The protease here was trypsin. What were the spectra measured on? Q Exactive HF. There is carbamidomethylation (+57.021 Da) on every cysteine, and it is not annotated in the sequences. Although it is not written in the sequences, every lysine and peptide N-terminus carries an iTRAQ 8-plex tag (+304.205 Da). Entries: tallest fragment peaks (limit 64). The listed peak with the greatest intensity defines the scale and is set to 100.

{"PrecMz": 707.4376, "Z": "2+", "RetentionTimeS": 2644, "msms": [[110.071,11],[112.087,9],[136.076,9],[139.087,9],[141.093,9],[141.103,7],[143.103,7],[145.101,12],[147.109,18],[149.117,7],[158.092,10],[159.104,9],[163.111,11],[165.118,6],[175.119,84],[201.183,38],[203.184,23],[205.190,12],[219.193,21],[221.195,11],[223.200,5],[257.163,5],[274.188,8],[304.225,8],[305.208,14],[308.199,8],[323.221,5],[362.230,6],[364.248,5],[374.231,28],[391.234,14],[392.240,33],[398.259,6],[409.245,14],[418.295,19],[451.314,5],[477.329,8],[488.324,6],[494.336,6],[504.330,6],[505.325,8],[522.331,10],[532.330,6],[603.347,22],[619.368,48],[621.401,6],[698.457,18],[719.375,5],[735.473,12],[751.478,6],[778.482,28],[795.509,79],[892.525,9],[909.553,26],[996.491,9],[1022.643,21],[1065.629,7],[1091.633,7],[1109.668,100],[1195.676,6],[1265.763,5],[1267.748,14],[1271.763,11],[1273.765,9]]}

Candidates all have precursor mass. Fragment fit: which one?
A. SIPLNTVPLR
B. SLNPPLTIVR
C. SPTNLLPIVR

Choice B (SLNPPLTIVR).

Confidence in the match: 99%
Fragment ions:
175.119,y1
795.509,y7
619.368,b3
392.240,b1
778.482,y7-NH3
909.553,y8
1022.643,y9
698.457,y6
409.245,internal-PPLT
522.331,internal-PPLTI
158.092,y1-NH3
892.525,y8-NH3
112.087,imm R-NH3
308.199,internal-PPL
274.188,y2
505.325,b2
477.329,a2
398.259,y7 2+
621.401,internal-PPLTIV
488.324,y4
364.248,a1
257.163,y2-NH3